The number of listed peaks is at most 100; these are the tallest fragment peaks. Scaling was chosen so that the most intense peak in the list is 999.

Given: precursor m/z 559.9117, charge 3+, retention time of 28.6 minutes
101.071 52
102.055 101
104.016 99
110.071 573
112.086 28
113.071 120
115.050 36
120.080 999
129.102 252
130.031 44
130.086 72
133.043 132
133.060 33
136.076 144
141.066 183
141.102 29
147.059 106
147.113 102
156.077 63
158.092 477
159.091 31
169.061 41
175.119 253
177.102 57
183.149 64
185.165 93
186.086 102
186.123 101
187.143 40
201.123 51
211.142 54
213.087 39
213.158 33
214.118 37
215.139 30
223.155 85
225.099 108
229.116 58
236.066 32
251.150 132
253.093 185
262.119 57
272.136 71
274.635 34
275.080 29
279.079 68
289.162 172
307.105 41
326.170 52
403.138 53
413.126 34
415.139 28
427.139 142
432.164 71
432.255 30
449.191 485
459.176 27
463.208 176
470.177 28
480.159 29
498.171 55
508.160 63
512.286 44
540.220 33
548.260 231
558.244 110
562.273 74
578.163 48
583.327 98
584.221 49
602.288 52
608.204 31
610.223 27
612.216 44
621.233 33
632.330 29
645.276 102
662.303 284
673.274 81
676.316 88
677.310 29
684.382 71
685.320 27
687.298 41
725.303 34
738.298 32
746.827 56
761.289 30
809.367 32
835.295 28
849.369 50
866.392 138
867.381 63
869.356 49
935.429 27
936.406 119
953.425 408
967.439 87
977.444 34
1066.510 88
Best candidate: unknown

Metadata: Species: Homo sapiens. The peptides result from digestion with trypsin. Spectra were acquired by HCD fragmentation; the instrument was LTQ Orbitrap Velos.